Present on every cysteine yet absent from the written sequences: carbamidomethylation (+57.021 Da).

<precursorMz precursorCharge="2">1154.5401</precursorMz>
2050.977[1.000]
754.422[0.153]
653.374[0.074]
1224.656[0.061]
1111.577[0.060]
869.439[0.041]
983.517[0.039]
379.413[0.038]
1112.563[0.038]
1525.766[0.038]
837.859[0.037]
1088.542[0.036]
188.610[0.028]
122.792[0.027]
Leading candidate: EQPPSDEDWLELDTPQGPVR (prob. 90%)
PTMs: none
Formula: C100H150N26O37
Calculated mass: 2307.0655 Da
Explained intensity: 83%
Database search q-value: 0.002
Precursor neutral mass: 2307.066 Da
Specificity: one end was not made by the enzyme
Order not fixed by the main ion series: E1-Q2, P3-E7, D8-W9, E11-D13, P15-R20
Peak labels:
- 653.374: y_6
- 754.422: y_7
- 1111.577: y_10
- 1224.656: y_11
- 1525.766: y_13
- 2050.977: y_18

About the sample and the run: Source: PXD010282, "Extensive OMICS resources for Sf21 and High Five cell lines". The study covers Spodoptera frugiperda and Trichoplusia ni. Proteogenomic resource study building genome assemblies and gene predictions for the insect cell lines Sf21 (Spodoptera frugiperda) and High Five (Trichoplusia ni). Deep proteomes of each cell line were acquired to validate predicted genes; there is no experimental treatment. Sample conditions: strain: High Five; material: cells; extract: tryptic peptides, high pH reversed-phase prefractionated; method: MaxQuant Andromeda peak list, HCD FTMS. Digested with trypsin. Note that fragments of known charge are reported as if singly charged.